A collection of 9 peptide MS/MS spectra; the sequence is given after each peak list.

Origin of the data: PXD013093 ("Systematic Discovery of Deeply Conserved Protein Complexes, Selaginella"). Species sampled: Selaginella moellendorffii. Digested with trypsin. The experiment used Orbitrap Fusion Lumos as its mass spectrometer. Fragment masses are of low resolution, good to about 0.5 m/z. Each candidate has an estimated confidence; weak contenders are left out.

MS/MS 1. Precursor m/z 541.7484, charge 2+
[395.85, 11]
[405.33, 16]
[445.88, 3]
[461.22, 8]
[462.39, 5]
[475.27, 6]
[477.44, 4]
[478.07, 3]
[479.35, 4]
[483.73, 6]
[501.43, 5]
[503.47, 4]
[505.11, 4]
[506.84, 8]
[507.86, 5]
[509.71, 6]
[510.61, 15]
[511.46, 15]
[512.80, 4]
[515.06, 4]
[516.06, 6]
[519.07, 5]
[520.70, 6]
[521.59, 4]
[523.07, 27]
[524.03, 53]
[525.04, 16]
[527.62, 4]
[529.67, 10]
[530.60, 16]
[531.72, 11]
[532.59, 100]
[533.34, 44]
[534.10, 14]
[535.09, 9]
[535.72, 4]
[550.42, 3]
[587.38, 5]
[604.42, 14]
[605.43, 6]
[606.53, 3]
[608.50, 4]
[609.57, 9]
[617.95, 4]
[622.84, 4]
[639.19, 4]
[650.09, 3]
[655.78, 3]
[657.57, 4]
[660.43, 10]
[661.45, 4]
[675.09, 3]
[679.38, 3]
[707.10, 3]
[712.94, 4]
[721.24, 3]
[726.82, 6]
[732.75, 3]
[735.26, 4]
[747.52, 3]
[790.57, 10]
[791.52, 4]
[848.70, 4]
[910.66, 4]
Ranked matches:
* EYWAQSGGGK (confidence 99%)
Formula: C48H67N13O16 | Cleavages seen: 4 of 9 | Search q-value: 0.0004 | Order taken from the database: E1-Y2, S6-K10
Peak annotations: y8++ = 395.85 | y5+ = 405.33 | b3-H2O+ = 461.22 | b3+ = 479.35 | p-H2O++ = 532.59 | y6+ = 533.34 | b4+ = 550.42 | y7-NH3+ = 587.38 | y7+ = 604.42 | y7+ isotope = 605.43 | b5-H2O+ = 660.43 | y8+ = 790.57 | y8+ isotope = 791.52

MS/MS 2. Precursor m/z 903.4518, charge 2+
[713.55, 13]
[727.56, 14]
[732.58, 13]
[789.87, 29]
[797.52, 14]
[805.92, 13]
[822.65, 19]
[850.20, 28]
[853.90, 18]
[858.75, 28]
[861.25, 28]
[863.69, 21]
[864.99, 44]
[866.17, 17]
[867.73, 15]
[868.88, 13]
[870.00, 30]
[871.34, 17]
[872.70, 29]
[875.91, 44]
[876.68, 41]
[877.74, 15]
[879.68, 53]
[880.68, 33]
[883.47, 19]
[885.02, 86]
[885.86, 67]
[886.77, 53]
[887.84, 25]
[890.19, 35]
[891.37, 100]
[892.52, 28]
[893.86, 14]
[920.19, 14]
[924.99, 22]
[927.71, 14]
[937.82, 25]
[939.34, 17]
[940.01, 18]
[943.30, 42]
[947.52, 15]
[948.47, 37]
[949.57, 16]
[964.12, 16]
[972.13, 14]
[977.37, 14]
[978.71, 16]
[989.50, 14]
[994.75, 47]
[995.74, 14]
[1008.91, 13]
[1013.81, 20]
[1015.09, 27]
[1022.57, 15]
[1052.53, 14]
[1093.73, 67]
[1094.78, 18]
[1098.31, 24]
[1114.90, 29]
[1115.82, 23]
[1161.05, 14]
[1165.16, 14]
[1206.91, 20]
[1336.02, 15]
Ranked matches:
* VELEEIVDFFTHAEK (confidence 90%)
Formula: C83H124N18O27 | Cleavages seen: 6 of 14 | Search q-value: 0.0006 | Order taken from the database: V1-E4, F10-K15
Peak annotations: b6+ = 713.55 | y6+ = 732.58 | y7+ = 879.68 | y7+ isotope = 880.68 | b8+ = 927.71 | y8+ = 994.75 | y8+ isotope = 995.74 | y9+ = 1093.73 | y9+ isotope = 1094.78 | y10+ = 1206.91 | y11+ = 1336.02

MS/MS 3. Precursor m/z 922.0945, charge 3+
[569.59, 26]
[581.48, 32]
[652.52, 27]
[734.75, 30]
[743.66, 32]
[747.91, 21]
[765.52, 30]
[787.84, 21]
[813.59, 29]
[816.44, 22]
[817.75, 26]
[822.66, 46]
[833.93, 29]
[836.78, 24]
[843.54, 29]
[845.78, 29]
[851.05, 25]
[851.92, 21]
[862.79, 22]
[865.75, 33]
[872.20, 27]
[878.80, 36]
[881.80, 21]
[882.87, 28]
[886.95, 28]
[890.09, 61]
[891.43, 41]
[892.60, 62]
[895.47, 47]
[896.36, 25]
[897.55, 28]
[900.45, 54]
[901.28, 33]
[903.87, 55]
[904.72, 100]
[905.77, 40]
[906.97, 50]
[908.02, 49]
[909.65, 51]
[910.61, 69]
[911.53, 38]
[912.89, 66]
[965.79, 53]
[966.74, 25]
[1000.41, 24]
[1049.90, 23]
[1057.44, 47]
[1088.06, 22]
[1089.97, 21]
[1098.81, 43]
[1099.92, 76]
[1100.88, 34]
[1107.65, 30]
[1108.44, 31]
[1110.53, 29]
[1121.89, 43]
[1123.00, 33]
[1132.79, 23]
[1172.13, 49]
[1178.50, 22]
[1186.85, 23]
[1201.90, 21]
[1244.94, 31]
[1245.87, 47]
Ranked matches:
* GGNEDGDQHVVFETSAGVEAITQFEK (confidence 90%)
Formula: C118H178N32O45 | Cleavages seen: 10 of 25 | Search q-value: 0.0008 | Protein: RNA helicase (SELMODRAFT_164382, D8QNK4) | Order taken from the database: G1-H9, V11-T14, S15-A16, Q23-K26
Peak annotations: y5+ = 652.52 | b14-H2O++ = 734.75 | b14++ = 743.66 | y6+ = 765.52 | b16-H2O++ = 813.59 | b16++ = 822.66 | y7+ = 836.78 | b17++ = 851.05 | y16++ = 878.80 | b9+ = 910.61 | b9+ isotope = 911.53 | y8+ = 965.79 | y8+ isotope = 966.74 | b21++ = 1057.44 | b22++ = 1107.65 | y10+ = 1121.89 | y10+ isotope = 1123.00

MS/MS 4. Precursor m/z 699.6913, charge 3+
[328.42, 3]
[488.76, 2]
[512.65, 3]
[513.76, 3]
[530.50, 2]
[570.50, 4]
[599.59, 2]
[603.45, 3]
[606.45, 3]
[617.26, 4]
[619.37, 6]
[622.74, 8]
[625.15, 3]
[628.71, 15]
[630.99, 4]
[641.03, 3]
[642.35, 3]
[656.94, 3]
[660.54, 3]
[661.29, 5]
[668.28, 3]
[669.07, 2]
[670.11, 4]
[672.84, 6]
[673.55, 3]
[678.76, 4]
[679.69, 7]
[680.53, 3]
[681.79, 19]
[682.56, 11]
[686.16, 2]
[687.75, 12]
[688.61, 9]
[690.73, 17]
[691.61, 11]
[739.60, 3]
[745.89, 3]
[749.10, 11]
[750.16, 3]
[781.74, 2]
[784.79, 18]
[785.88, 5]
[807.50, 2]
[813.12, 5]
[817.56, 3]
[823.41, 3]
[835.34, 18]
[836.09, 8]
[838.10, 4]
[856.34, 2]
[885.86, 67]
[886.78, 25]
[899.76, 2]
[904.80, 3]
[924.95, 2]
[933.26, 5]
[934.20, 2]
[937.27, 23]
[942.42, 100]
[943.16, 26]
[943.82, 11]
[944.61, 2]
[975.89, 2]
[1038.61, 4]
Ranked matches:
* TLITTADEPSSSDLDYIKK (confidence 90%)
Formula: C91H149N21O35 | Cleavages seen: 5 of 18 | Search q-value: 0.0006 | Protein: Uncharacterized protein (SELMODRAFT_161001, D8T4R5) | Order taken from the database: T1-L2, D7-K19
Peak annotations: y17+++ = 628.71 | y13++ = 749.10 | y14++ = 784.79 | y15++ = 835.34 | y16++ = 885.86 | b9+ or y17++ = 942.42

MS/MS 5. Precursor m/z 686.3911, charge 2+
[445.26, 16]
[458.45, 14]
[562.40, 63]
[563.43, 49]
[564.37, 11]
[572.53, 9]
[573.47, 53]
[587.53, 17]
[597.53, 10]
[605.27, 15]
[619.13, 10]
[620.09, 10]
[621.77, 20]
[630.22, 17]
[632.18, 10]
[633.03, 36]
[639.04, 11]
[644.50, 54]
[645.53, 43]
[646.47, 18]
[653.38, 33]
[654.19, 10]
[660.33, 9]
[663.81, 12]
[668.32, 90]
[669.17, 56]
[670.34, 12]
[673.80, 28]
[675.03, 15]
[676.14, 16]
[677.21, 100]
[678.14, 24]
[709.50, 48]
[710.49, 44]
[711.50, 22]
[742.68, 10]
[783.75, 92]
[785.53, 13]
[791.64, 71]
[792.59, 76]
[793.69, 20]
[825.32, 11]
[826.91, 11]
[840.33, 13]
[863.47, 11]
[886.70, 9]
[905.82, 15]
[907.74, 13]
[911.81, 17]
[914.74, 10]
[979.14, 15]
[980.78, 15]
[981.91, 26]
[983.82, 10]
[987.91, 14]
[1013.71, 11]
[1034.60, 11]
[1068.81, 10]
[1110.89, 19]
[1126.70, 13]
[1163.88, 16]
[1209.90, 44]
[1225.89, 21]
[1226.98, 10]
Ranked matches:
* [+42.0106]-AVATTEAVEVLVK (confidence 99%)
Formula: C61H106N14O21 | Cleavages seen: 5 of 12 | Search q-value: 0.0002 | Order taken from the database: A1-T5, E6-V8, V12-K13
Peak annotations: y4+ = 458.45 | y5+ = 587.53 | b7-H2O+ = 668.32 | p-H2O++ = 677.21 | b8+ = 785.53 | y8+ = 886.70 | b10+ = 1013.71 | b11+ = 1126.70

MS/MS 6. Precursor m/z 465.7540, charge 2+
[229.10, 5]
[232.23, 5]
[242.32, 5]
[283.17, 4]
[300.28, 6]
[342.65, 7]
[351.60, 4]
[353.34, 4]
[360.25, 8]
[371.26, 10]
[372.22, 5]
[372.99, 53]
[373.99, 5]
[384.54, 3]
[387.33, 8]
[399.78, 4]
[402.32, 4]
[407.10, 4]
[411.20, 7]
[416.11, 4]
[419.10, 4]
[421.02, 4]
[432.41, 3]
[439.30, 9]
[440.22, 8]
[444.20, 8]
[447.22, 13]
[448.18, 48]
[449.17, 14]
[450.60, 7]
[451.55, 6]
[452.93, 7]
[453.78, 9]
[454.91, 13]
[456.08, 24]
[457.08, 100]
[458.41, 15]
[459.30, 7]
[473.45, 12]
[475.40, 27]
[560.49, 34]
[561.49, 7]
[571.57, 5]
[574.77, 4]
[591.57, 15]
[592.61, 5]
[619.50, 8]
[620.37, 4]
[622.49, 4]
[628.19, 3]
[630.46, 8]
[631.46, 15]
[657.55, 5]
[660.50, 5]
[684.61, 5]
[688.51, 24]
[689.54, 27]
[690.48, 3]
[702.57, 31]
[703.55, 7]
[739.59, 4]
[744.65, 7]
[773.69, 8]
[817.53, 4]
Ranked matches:
* LDAASLQGR (confidence 99%)
Formula: C38H67N13O14 | Cleavages seen: 7 of 8 | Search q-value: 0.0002 | Order taken from the database: G8-R9
Peak annotations: y2+ = 232.23 | b3+ = 300.28 | b4-H2O+ = 353.34 | y3+ = 360.25 | b4+ = 371.26 | p-H2O++ = 457.08 | b5+ = 458.41 | y4+ = 473.45 | y5+ = 560.49 | y5+ isotope = 561.49 | b6+ = 571.57 | y6+ = 631.46 | y7-H2O+ = 684.61 | y7+ = 702.57 | y7+ isotope = 703.55 | b8-NH3+ = 739.59 | y8+ = 817.53

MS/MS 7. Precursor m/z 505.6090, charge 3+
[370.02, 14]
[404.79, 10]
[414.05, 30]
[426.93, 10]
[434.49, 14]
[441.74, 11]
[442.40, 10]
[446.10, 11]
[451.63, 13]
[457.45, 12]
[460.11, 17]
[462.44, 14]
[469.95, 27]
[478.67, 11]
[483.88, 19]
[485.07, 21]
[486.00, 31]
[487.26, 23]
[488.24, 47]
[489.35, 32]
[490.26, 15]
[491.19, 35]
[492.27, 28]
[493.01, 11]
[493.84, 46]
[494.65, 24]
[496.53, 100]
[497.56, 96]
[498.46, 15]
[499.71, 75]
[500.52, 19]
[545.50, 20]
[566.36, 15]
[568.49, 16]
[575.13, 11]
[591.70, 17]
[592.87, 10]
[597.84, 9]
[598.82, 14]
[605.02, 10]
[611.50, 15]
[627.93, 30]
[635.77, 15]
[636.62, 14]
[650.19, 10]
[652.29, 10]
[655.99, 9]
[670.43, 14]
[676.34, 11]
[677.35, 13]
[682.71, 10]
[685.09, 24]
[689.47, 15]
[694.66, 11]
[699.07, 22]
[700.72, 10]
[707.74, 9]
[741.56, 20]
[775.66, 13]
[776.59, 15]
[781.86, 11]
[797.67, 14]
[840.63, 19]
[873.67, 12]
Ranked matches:
* YRPKPPSPASTWK (confidence 99%)
Formula: C71H107N19O18 | Cleavages seen: 4 of 12 | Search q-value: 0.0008 | Protein: NAB domain-containing protein (SELMODRAFT_126235, D8SW70) | Order taken from the database: Y1-K4, P5-S7, A9-W12
Peak annotations: b7++ = 414.05 | b8++ = 462.44 | y9++ = 486.00 | p-H2O+++ = 499.71 | b12++ = 685.09 | y6+ = 689.47

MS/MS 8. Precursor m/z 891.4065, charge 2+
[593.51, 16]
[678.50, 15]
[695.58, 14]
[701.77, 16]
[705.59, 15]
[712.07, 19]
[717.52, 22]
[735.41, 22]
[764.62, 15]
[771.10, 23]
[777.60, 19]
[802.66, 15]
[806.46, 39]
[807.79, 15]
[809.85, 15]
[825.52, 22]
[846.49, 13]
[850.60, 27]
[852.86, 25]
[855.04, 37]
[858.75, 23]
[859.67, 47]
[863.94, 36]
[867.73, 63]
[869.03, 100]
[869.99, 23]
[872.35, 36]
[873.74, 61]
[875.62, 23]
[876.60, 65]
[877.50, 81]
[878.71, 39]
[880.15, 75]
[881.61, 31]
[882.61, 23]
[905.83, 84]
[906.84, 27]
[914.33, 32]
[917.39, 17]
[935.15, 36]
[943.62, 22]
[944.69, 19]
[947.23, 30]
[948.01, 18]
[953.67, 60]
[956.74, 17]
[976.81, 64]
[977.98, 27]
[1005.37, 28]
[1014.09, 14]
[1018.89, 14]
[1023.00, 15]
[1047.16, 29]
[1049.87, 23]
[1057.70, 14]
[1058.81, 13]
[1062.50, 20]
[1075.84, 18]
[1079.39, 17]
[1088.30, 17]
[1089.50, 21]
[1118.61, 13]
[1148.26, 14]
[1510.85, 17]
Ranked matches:
* [+42.0106]-M[+15.9949]EEDDGAAPIYFLPR (confidence 90%)
Formula: C79H116N18O27S | Cleavages seen: 5 of 14 | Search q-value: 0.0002 | Order taken from the database: M1-G6, P9-I10, Y11-L13, P14-R15
Peak annotations: b5+ or y5-NH3+ = 678.50 | y5+ = 695.58 | b6-H2O+ = 717.52 | b6+ = 735.41 | b7+ = 806.46 | b8+ = 877.50 | y7+ = 905.83 | y7+ isotope = 906.84 | y8+ = 976.81 | y8+ isotope = 977.98 | b13+ = 1510.85

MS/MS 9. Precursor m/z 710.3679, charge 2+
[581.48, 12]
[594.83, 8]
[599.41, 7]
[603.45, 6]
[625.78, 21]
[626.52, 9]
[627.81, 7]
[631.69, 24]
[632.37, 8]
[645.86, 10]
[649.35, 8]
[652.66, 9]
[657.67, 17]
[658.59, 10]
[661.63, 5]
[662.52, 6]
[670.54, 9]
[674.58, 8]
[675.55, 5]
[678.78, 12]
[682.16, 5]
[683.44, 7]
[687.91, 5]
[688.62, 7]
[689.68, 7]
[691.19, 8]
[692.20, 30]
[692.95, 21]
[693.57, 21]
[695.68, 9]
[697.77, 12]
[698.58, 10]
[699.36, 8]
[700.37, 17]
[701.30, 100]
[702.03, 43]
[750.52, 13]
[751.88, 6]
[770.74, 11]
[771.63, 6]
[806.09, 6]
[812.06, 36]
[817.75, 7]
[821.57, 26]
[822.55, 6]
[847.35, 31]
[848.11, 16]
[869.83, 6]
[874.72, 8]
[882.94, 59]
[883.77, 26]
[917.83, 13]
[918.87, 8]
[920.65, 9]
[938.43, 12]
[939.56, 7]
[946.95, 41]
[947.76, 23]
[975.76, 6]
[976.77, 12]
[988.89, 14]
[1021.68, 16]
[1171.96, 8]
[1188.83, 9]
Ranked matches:
* SLVVTVAM[+15.9949]NEQGR (confidence 99%)
Formula: C58H102N18O21S | Cleavages seen: 6 of 12 | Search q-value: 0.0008 | Order taken from the database: S1-V4, N9-Q11, G12-R13
Peak annotations: b6-H2O+ = 581.48 | b6+ = 599.41 | y5+ = 603.45 | b7-H2O+ = 652.66 | b7+ = 670.54 | p-H2O++ = 701.30 | y6+ = 750.52 | b8+ = 817.75 | y7+ = 821.57 | y7+ isotope = 822.55 | y8+ = 920.65 | y9+ = 1021.68 | b11+ = 1188.83